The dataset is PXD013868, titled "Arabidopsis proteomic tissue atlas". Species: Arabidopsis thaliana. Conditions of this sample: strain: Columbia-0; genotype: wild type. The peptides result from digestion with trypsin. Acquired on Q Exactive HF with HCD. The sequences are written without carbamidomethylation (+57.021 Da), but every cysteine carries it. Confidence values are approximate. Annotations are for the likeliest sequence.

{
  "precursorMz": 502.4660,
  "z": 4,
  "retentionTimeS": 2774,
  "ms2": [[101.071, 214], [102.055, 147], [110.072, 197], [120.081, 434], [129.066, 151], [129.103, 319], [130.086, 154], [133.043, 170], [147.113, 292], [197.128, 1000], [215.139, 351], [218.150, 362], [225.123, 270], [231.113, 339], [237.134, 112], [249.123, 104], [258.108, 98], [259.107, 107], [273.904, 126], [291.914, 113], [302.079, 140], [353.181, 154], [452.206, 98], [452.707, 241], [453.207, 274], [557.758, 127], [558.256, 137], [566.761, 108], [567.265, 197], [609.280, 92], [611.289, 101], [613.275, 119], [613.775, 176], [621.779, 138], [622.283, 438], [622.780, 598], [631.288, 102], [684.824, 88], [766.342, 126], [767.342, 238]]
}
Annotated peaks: 102.055 is a1 | 120.081 is imm(F) | 129.103 is y1-18 | 130.086 is y1-17 | 133.043 is imm(C(cam)) | 147.113 is y1 | 249.123 is a2 | 259.107 is b2-18 | 611.289 is y10^2 | 684.824 is y11^2
Sequences that fit: {"EFCDSFEECKKDDAVK": "weak, 60%"}
Precursor neutral mass: 2005.835 Da